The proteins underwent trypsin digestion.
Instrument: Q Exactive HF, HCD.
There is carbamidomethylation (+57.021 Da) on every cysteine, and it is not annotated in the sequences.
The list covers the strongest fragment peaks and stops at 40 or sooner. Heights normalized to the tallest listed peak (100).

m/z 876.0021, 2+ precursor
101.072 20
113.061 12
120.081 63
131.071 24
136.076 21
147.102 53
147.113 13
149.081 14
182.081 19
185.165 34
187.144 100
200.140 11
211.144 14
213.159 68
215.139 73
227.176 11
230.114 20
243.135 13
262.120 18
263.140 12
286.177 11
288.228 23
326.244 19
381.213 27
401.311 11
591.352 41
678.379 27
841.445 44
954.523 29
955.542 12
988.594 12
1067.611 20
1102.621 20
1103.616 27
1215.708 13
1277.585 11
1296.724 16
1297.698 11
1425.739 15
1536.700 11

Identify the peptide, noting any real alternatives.
VLLETQLIYSPIFSK
Reliability: secure
Also possible: none

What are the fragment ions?
  101.072 immonium Q
  120.081 immonium F
  136.076 immonium Y
  147.113 y1
  185.165 a2
  211.144 internal PI
  213.159 b2
  215.139 internal LE-28
  227.176 internal LL
  230.114 internal TQ
  243.135 internal LE
  326.244 b3
  381.213 y3
  591.352 y5
  678.379 y6
  841.445 y7
  954.523 y8
  1067.611 y9
  1296.724 y11

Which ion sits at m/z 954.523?
m/z 954.523 corresponds to y8, i.e. the last 8 residues (IYSPIFSK), charge 1+.

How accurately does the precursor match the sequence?
The computed m/z is 876.0031; the error is therefore -1.2 ppm.